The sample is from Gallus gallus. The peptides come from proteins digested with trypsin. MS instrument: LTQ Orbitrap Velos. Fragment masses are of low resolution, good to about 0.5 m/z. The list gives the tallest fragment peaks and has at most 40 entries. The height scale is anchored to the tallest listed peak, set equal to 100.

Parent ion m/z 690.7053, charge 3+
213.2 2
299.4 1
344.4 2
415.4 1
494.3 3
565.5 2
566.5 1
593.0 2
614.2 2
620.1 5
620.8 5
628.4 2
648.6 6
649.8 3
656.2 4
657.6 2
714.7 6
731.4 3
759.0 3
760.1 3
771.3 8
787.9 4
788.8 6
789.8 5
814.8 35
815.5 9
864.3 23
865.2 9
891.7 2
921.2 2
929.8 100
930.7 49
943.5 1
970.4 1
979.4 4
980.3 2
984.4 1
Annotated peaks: 494.3 y4, 565.5 y5, 814.8 y14^2, 864.3 y15^2, 929.8 y16^2, 620.1 y16^3, 979.4 y17^2, 213.2 b2, 344.4 b3, 566.5 y5 isotope
Interpretation: LVMVSLMEVFKDIAPSYK (99%)
Modified residues: none
Molecular formula: C96H156N20O26S2
Mass error: -0.0 ppm
Intensity explained: 55%
Bond coverage: 6 of 17
Protein match: Nucleolar complex protein 3 homolog (NOC3L, A0A8V0Z576)
Location: 255-272
Neutral mass: 2069.094 Da
Order not fixed by the main ion series: S5-I13, P15-K18